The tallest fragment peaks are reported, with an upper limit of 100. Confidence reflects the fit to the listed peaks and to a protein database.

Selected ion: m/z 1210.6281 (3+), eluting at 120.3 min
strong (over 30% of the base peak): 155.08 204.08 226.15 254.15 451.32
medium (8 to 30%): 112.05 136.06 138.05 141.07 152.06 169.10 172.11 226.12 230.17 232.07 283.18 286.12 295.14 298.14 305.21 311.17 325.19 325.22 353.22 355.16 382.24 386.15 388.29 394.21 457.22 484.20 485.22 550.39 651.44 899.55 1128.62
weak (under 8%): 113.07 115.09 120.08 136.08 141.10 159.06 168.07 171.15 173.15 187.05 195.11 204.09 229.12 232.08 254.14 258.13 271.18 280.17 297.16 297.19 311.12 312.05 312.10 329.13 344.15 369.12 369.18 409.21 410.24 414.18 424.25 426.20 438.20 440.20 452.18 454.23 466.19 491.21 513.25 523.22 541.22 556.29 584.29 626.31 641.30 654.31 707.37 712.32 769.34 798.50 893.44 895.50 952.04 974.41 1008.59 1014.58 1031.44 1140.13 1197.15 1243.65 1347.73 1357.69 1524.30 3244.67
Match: C[Carbamidomethyl]APGVVGPAEADIDFDIIK[TMTpro]NDNDTFTVK[TMTpro] (confidence 0.99)
Mods: carbamidomethylation on C1, a TMTpro tag on K19 and a TMTpro tag on K28
Elemental formula: C148[13C]14H255N35[15N]4O52S
Monoisotopic mass: 3628.8580 Da
Precursor mass error: +1.2 ppm
Backbone bonds with an ion: 19 of 27
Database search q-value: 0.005
Measured neutral mass: 3628.862 Da
Fragment matches:
- 120.08: imm(F)
- 204.08: a2
- 226.12: internal APG
- 232.07: b2
- 254.15: internal PGV
- 298.14: internal PAE
- 305.21: cleaved tag
- 311.12: b3-H2O
- 325.19: internal APGV
- 329.13: b3
- 344.15: internal DID
- 353.22: internal PGVV
- 355.16: internal GPAE
- 369.18: internal PAEA
- 386.15: b4
- 410.24: internal PGVVG
- 451.32: y1
- 457.22: a5
- 484.20: internal PAEAD
- 485.22: b5
- 491.21: internal DIDF
- 550.39: y2
- 556.29: a6
- 584.29: b6
- 641.30: b7
- 651.44: y3
- 798.50: y4
- 895.50: y10++
- 899.55: y5
- 952.04: y11++
- 1008.59: y12++
- 1014.58: y6
- 1128.62: y7
- 1197.15: y15++
- 1243.65: y8
- 1357.69: y9

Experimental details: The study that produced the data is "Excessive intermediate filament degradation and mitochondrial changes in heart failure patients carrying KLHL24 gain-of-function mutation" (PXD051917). Organism(s): Homo sapiens. The protease here was trypsin. The instrument was Orbitrap Exploris 480, and the fragmentation method was HCD.